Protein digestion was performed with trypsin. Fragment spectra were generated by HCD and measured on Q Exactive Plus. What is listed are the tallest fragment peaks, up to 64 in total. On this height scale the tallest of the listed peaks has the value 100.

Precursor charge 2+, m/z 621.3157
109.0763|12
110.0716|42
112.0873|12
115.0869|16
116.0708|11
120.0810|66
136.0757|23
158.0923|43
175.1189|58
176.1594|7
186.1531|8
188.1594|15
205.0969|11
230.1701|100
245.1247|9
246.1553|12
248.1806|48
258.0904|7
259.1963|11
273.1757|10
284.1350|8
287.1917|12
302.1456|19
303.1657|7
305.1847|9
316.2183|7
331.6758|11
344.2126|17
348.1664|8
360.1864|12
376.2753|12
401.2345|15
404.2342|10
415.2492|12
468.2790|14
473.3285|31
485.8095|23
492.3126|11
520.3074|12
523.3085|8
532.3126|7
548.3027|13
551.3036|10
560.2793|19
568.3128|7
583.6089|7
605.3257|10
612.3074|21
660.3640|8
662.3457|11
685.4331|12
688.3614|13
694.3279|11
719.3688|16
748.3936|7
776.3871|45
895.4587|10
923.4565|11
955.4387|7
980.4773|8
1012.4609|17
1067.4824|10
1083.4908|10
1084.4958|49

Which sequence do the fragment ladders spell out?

The precursor has m/z 621.3157 and charge 2+, which gives a neutral mass of 1240.617 Da.

y ladder, starting at 19.018 for water plus a proton, read from the C-terminus:
y1 175.1189: +156.1011 = R
y? 694.3279: +519.2090 = a gap of unknown composition
y? 955.4387: +261.1108 = a gap (could be F + N, in either order)
Subtract the last y ion from the whole peptide (MH+): 286.19 = G with the terminal +229.16

b series, read from the N-terminus, beginning at a proton (1.007):
b1 287.1917: +286.1844 = G with the terminal +229.16
b2 344.2126: +57.0209 = G
b3 401.2345: +57.0219 = G
b4 548.3027: +147.0682 = F
b5 605.3257: +57.0230 = G
b6 662.3457: +57.0200 = G
b7 719.3688: +57.0231 = G
b8 776.3871: +57.0183 = G
b9 923.4565: +147.0694 = F
b10 980.4773: +57.0208 = G
Step from the final b ion to the whole peptide (MH+ - H2O): 243.14 = a gap (could be R + S, in either order)

From b 980.4773, y 175.1189 and the neutral mass: 87.04 = S

The matching sequence is [TMT6plex]-GGGFGGGGFGSR, which has a calculated mass of 1240.615 Da.

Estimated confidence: 0.99
Peak assignments: 230.1701: tag ion | 120.0810: imm. F | 175.1189: y1 | 776.3871: b8 | 158.0923: y1-NH3 | 612.3074: precursor-H2O(2+) | 302.1456: y3-NH3 | 344.2126: b2 | 719.3688: b7 | 401.2345: b3 | 548.3027: b4 | 520.3074: a4 | 287.1917: b1 | 112.0873: imm. R-NH3 | 259.1963: a1 | 923.4565: b9 | 694.3279: y8 | 662.3457: b6 | 605.3257: b5 | 895.4587: a9 | 245.1247: y2-NH3 | 980.4773: b10 | 748.3936: a8 | 316.2183: a2 | 955.4387: y11